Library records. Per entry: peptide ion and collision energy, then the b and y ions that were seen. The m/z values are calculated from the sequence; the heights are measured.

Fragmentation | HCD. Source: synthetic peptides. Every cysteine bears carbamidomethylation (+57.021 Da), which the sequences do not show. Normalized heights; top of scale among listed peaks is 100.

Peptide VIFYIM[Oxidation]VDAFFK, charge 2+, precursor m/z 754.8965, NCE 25
147.113/7 = y1
213.160/74 = b2
294.181/12 = y2
360.228/37 = b3
441.250/8 = y3
493.754/23 = y8 2+
512.287/12 = y4
523.292/19 = b4
575.286/21 = y9 2+
627.314/16 = y5
636.376/5 = b5
648.820/93 = y10 2+
705.362/7 = y11 2+
726.382/24 = y6
783.411/5 = b6
873.417/64 = y7
882.479/3 = b7
986.502/74 = y8
997.506/2 = b8
1068.543/2 = b9
1149.565/66 = y9
1215.612/2 = b10
1296.633/100 = y10
1409.717/2 = y11

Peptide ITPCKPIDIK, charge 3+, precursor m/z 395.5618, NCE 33
147.113/82 = y1
215.139/30 = b2
260.197/100 = y2
293.184/1 = y5 2+
375.224/20 = y3
437.247/9 = y7 2+
485.773/22 = y8 2+
488.308/4 = y4
536.297/4 = y9 2+
585.361/78 = y5
713.456/26 = y6
873.486/23 = y7

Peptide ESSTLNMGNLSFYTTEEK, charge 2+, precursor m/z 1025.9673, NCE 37
147.113/37 = y1
217.082/23 = b2
276.155/39 = y2
506.246/77 = y4
607.293/100 = y5
632.289/21 = b6
770.357/67 = y6
917.425/47 = y7
1004.457/61 = y8
1117.541/31 = y9
1288.606/49 = y11
1419.646/16 = y12
1533.689/15 = y13

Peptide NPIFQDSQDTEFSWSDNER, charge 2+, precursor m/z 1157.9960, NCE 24
175.119/24 = y1
212.103/20 = b2
325.187/100 = b3
418.204/27 = y3
472.255/26 = b4
533.231/19 = y4
600.314/23 = b5
620.263/69 = y5
715.341/10 = b6
806.343/21 = y6
893.375/59 = y7
995.906/35 = y16 2+
1040.443/47 = y8
1045.458/11 = b9
1052.448/16 = y17 2+
1100.974/61 = y18 2+
1146.506/11 = b10
1169.486/15 = y9
1270.533/28 = y10
1385.560/37 = y11
1422.617/13 = b12
1509.649/12 = b13
1513.619/18 = y12
1600.651/46 = y13
1715.678/37 = y14
1843.737/36 = y15
1990.805/49 = y16